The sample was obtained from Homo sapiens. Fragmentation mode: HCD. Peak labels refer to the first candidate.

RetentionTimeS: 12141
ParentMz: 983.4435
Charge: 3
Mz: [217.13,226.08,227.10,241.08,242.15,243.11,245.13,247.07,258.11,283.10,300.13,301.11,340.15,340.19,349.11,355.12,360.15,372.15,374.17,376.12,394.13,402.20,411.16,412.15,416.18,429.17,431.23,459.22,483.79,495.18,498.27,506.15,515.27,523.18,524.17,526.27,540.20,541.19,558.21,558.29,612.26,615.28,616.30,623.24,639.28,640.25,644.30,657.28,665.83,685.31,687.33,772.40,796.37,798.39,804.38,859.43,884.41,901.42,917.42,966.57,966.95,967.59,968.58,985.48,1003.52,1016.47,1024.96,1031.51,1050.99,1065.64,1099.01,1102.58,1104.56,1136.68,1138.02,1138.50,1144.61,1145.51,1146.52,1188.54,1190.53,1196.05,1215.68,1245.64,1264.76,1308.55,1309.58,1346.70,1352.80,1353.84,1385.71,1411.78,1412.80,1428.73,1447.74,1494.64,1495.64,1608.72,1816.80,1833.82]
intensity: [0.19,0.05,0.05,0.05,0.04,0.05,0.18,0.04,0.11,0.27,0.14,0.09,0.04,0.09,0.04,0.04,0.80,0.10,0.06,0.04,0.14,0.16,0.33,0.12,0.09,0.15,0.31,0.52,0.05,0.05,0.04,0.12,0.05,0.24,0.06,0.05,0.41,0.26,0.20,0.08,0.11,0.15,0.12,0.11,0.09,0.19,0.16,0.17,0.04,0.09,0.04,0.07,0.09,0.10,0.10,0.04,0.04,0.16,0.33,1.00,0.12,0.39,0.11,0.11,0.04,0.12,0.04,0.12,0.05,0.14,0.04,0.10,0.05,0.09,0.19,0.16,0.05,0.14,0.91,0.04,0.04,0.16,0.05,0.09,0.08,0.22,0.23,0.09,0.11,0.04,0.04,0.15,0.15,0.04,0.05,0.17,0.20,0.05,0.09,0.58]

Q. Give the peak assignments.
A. {"644.30": "y6", "772.40": "y7", "901.42": "y8", "1016.47": "y9", "1145.51": "y10", "1308.55": "y11", "1494.64": "y12", "1833.82": "y15", "917.42": "y15 2+", "966.95": "y16 2+", "1146.52": "y19 2+", "1196.05": "y20 2+", "301.11": "b3", "429.17": "b4", "558.21": "b5", "657.28": "b6", "402.20": "y4-H2O", "884.41": "y8-NH3", "1816.80": "y15-NH3", "1138.02": "y19-NH3 2+", "283.10": "b3-H2O", "411.16": "b4-H2O", "412.15": "b4-NH3", "540.20": "b5-H2O", "541.19": "b5-NH3", "639.28": "b6-H2O", "640.25": "b6-NH3", "217.13": "int PF-CO", "227.10": "int PE", "243.11": "int NQ", "245.13": "int PF", "258.11": "int QE", "300.13": "int GNQ", "340.19": "int PEL", "360.15": "int PFD", "372.15": "int NQE", "459.22": "int VPFD", "526.27": "int PELW", "685.31": "int PFDVPE", "1495.64": "y12 isotope"}

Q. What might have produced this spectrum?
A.
- EGNQEVPFDVPELWYEDEKHSLNSS [near certain, 99%]

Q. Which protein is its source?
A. Leucine-rich PPR motif-containing protein, mitochondrial (LRPPRC, P42704), residues 1002 to 1026.

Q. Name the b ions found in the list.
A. b3, b4, b5 and b6.

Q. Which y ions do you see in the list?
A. y6, y7, y8, y9, y10, y11, y12, y15, y16, y19 and y20.